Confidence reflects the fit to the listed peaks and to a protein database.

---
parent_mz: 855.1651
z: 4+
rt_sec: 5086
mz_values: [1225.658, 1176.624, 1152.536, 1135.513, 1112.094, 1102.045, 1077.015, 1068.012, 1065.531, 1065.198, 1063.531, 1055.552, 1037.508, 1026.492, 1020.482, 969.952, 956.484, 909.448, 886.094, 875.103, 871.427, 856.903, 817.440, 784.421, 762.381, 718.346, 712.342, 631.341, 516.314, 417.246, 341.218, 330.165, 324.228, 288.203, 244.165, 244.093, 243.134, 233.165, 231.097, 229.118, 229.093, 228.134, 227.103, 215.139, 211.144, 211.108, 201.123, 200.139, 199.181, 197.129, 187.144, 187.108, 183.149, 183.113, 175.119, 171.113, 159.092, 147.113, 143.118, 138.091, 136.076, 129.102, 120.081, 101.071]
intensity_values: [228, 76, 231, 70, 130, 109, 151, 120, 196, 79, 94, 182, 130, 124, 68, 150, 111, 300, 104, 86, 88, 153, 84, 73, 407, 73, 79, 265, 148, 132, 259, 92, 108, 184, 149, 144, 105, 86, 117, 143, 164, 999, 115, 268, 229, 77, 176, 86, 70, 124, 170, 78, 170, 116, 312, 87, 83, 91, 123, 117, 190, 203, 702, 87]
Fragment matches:
* 175.119 = y1
* 288.203 = y2
* 417.246 = y3
* 516.314 = y4
* 631.341 = y5
* 762.381 = y6
* 909.448 = y7
* 1037.508 = y8
* 1152.536 = y9
* 856.903 = b14 2+
* 969.952 = b16 2+
* 1026.492 = b17 2+
* 1077.015 = b18 2+
* 718.346 = b18 3+
* 886.094 = b22 3+
* 1020.482 = y8-NH3
* 1135.513 = y9-NH3
* 1068.012 = b18-H2O 2+
* 231.097 = a2
* 330.165 = int(TID)
* 101.071 = imm(Q)
* 120.081 = imm(F)
Proposed peptides:
1) EETKEEEPQEVDRLPEITIDQFMDVELR	very likely
Mass error: +0.6 ppm
Explained intensity: 39%
Bond coverage: 13 of 27
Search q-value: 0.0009
From protein: Methionine--tRNA ligase (metG, P37465)
Organism: Bacillus subtilis
Measured neutral mass: 3416.631 Da
Residues the ladder does not order: E1-L14, P15-E16

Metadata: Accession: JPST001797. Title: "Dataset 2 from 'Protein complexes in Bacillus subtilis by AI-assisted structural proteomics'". The sample under study is from Bacillus subtilis subsp. subtilis str. 168. Experimental condition: strain: 168; material: cell debris (insoluble fraction); treatment: in-cell crosslinking with DSSO; fraction: SCX 7, SEC 7. Enzyme used for proteolysis: trypsin. The data come from Q Exactive HF.